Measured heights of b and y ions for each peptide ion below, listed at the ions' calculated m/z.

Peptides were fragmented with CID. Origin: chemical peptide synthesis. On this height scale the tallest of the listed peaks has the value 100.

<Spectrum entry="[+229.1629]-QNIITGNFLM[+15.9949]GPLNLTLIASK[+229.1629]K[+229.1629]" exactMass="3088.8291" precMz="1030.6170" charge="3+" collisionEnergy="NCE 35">
<mzs>376.276 472.272 585.356 609.913 698.440 723.476 733.534 799.488 820.566 828.545 856.509 891.603 930.573 970.552 1004.687 1060.650 1117.620 1146.182 1196.706 1218.819 1230.704 1253.248 1309.790 1331.903 1357.788 1366.811 1377.740 1434.761 1445.946</mzs>
<intensities>60 40 40 20 80 20 40 40 60 40 60 100 60 60 100 20 80 40 60 60 80 20 40 40 60 40 60 40 40</intensities>
<assignment>"y1" "b2" "b3" "y7++" "b4" "y9++" "y2" "b5" "y3" "y11++" "b6" "y4" "y13++" "b7" "y5" "y15++" "b8" "y17++" "y18++" "y7" "b9" "y19++" "y20++" "y8" "b21++" "y21++" "b10" "b11" "y9"</assignment>
</Spectrum>

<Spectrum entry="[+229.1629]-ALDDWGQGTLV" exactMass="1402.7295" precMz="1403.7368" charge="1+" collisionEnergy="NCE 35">
<mzs>414.291 529.318 574.320 644.345 760.399 830.425 887.446 1015.505 1072.526 1103.537 1173.574 1286.658</mzs>
<intensities>3 34 1 100 5 32 18 58 25 1 51 90</intensities>
<assignment>"b2" "b3" "y6" "b4" "y7" "b5" "b6" "b7" "b8" "y10" "b9" "b10"</assignment>
</Spectrum>

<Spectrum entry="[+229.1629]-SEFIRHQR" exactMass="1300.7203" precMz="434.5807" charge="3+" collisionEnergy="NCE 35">
<mzs>175.119 220.622 298.672 303.178 317.202 355.214 440.236 446.245 493.270 500.282 564.312 593.313 706.397</mzs>
<intensities>36 8 4 12 8 12 32 48 20 40 100 32 12</intensities>
<assignment>"y1" "y3++" "y4++" "y2" "b1" "y5++" "y3" "b2" "y7++" "b6++" "b7++" "b3" "b4"</assignment>
</Spectrum>

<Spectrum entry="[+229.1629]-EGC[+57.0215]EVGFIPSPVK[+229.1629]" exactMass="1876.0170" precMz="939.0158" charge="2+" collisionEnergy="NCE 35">
<mzs>359.213 376.276 416.234 475.344 572.397 576.265 659.429 705.307 731.402 756.482 804.376 861.397 869.566 1008.466 1016.634 1073.656 1121.550 1172.724 1218.603 1301.767 1305.635 1402.687 1501.756 1518.819</mzs>
<intensities>4 30 3 3 34 4 8 28 3 100 23 26 20 58 4 23 84 11 2 6 11 1 12 6</intensities>
<assignment>"b1" "y1" "b2" "y2" "y3" "b3" "y4" "b4" "y11++" "y5" "b5" "b6" "y6" "b7" "y7" "y8" "b8" "y9" "b9" "y10" "b10" "b11" "b12" "y12"</assignment>
</Spectrum>

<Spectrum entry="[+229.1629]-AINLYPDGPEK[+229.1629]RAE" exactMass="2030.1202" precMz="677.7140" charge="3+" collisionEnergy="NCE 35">
<mzs>301.207 366.732 414.291 528.334 565.804 614.330 641.418 752.404 804.482 809.425 861.499 865.967 901.534 1015.573 1016.561 1227.653</mzs>
<intensities>3 24 7 10 3 14 24 3 28 7 7 10 7 14 100 3</intensities>
<assignment>"b1" "y4++" "b2" "b3" "y8++" "y9++" "b4" "y11++" "b5" "y12++" "y5" "y13++" "b6" "y7" "b7" "y9"</assignment>
</Spectrum>

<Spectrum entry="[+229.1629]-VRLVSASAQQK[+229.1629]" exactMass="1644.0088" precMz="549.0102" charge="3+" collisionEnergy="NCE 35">
<mzs>188.642 243.174 252.671 299.716 316.700 329.239 349.250 352.219 376.276 392.766 395.735 428.284 431.253 471.800 474.769 485.340 504.334 507.319 524.303 571.348 580.845 598.424 632.393 635.377 658.896 697.492 703.430 784.524 790.462 855.561 861.499 942.593 948.531 1013.630 1141.689 1269.748</mzs>
<intensities>1 7 1 11 3 5 5 4 75 14 3 19 4 59 4 7 100 67 4 97 8 7 42 52 7 7 18 4 11 10 4 15 3 16 10 1</intensities>
<assignment>"y1++" "b2++" "y2++" "b3++" "y3++" "b1" "b4++" "y4++" "y1" "b5++" "y5++" "b6++" "y6++" "b7++" "y7++" "b2" "y2" "b8++" "y8++" "b9++" "y9++" "b3" "y3" "b10++" "y10++" "b4" "y4" "b5" "y5" "b6" "y6" "b7" "y7" "b8" "b9" "b10"</assignment>
</Spectrum>

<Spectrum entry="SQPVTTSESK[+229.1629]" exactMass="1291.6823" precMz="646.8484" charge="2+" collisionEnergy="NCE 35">
<mzs>216.098 376.276 412.219 441.243 463.308 513.267 539.303 592.350 603.332 614.314 679.382 701.346 780.430 830.389 881.478 917.421 1077.599</mzs>
<intensities>3 10 3 1 14 4 100 6 3 12 9 3 8 8 17 5 21</intensities>
<assignment>"b2" "y1" "b4" "y6++" "y2" "b5" "y8++" "y3" "y9++" "b6" "y4" "b7" "y5" "b8" "y6" "b9" "y8"</assignment>
</Spectrum>